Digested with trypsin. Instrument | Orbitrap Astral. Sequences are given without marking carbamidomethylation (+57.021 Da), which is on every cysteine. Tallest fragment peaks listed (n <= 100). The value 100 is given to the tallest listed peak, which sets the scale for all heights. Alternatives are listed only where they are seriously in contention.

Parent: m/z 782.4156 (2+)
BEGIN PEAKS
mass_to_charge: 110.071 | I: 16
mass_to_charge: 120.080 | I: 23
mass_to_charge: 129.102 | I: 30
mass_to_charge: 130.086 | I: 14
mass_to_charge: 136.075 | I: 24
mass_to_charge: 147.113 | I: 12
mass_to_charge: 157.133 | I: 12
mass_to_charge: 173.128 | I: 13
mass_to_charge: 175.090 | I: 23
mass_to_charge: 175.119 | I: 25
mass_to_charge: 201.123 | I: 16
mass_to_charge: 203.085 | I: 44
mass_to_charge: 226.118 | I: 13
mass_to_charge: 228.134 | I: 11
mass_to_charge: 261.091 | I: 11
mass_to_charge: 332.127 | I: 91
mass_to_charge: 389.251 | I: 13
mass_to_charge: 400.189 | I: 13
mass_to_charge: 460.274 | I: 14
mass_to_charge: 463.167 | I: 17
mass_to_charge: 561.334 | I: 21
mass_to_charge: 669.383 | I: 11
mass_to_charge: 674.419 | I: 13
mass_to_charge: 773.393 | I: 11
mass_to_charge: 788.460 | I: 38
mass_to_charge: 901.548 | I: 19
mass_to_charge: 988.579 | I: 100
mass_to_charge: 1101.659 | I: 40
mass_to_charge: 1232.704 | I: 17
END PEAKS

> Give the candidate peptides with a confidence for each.
  MAEMISLNITALTR: 0.99

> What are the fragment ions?
y9+ = 988.579 | b3+ = 332.127 | b2+ = 203.085 | y10+ = 1101.659 | y7+ = 788.460 | y1+ = 175.119 | a2+ = 175.090 | y5+ = 561.334 | y8+ = 901.548 | y11+ = 1232.704 | b4+ = 463.167 | int IS = 201.123 | y3+ = 389.251 | y6+ = 674.419 | int IS-CO = 173.128 | int EM = 261.091 | int LN = 228.134

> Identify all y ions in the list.
y1, y3, y5, y6, y7, y8, y9, y10 and y11.

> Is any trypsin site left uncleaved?
None were missed.